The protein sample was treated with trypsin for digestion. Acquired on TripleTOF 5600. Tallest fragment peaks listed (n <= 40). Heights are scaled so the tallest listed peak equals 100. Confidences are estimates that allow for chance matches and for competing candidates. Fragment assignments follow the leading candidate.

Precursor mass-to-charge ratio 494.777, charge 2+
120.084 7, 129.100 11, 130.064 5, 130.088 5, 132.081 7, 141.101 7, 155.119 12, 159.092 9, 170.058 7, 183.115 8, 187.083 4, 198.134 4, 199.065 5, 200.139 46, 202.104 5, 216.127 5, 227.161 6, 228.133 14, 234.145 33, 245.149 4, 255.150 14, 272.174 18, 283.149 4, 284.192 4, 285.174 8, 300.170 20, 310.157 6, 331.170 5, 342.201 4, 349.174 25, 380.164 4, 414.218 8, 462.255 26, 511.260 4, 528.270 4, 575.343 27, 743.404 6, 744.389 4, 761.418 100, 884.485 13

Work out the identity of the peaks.
129.100: y1-H2O; 130.088: y1-NH3; 159.092: immonium W; 200.139: a2; 228.133: b2; 234.145: y2; 272.174: int WL-CO; 300.170: int WL; 342.201: int LLD; 349.174: y3; 414.218: b3; 462.255: y4; 575.343: y5; 743.404: y6-H2O; 744.389: y6-NH3; 761.418: y6

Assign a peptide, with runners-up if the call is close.
QVWLLDSK
Estimated confidence: secure